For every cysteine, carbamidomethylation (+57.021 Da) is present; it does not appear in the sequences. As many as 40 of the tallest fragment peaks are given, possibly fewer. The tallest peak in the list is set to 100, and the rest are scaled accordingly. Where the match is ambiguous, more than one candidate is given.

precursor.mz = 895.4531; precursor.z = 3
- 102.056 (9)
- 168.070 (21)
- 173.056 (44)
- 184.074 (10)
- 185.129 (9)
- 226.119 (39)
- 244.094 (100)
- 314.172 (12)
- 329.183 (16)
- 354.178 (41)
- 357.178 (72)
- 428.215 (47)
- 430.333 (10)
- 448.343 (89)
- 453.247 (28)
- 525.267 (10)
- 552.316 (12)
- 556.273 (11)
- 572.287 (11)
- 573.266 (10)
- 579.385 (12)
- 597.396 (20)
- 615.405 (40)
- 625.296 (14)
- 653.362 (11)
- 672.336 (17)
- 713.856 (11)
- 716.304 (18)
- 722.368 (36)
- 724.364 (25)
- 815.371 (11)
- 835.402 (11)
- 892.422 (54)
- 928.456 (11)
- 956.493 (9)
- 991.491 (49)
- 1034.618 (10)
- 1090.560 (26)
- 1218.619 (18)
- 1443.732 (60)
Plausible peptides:
  (carb)-EALAQCVLAEIPQQVVGYFNTYK 99%
Error: +2.2 ppm | Source protein: Copine-3 (CPNE3, O75131) | Protein's organism: Homo sapiens | Neutral mass: 2683.337 Da | Residues the ladder does not order: A9-I11, P12-Q13, N20-K23
Peaks accounted for:
102.056,E immonium
173.056,b1
185.129,int AL
226.119,int PQ
244.094,b2
314.172,int LAE
329.183,a3
354.178,int PQQ
357.178,b3
428.215,b4
453.247,int PQQV
525.267,y4
552.316,int PQQVV
556.273,b5
672.336,y5
713.856,y12-NH3 2+
716.304,b6
722.368,y12 2+
815.371,b7
835.402,y6
892.422,y7
928.456,b8
991.491,y8
1090.560,y9
1218.619,y10
1443.732,y12

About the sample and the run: Derived from Homo sapiens. The sample: material: bladder tissue; method: LC-MS/MS, Q Exactive HF. The peptides come from proteins digested with trypsin. The fragments were produced by HCD.